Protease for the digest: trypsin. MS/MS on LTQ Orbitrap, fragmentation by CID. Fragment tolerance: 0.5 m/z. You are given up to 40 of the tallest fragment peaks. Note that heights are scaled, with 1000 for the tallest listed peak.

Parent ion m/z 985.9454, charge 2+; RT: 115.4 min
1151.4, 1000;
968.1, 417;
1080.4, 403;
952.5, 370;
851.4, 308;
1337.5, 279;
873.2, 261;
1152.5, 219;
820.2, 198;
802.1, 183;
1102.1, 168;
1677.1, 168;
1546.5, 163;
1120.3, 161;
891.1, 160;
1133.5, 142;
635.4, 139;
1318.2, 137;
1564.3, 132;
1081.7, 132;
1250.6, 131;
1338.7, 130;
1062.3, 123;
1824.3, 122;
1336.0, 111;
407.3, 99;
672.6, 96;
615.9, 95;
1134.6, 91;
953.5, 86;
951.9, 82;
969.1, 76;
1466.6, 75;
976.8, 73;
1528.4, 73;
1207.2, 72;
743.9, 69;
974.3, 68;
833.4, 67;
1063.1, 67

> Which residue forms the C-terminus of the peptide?
Lysine (K)

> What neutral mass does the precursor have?
1969.876 Da, obtained as 2 × (m/z − 1.00728).

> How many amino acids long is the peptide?
The peptide has 17 residues.

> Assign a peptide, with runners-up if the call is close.
EMIMESVAQTSEDLMEK (0.99)

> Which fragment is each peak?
{"407.3": "y3", "635.4": "y5", "802.1": "b7-H2O", "820.2": "b7", "833.4": "y7-H2O", "851.4": "y7", "873.2": "b8-H2O", "891.1": "b8", "952.5": "y8", "953.5": "y8 M+1", "976.8": "precursor-H2O++", "1062.3": "y9-H2O", "1080.4": "y9", "1120.3": "b10", "1133.5": "y10-H2O", "1134.6": "y10-H2O M+1", "1151.4": "y10", "1152.5": "y10 M+1", "1207.2": "b11", "1250.6": "y11", "1337.5": "y12", "1338.7": "y12 M+1", "1466.6": "y13", "1546.5": "b14-H2O", "1564.3": "b14"}

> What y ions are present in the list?
y3, y5, y7, y8, y9, y10, y11, y12 and y13.

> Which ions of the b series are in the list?
b7, b8, b10, b11 and b14.

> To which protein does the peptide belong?
Elongation factor G (fusA, A0A4P9CBN8), residues 208 to 224.

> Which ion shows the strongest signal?
What appears at m/z 1151.4 is y10, namely the last 10 residues (AQTSEDLMEK), charge 1+.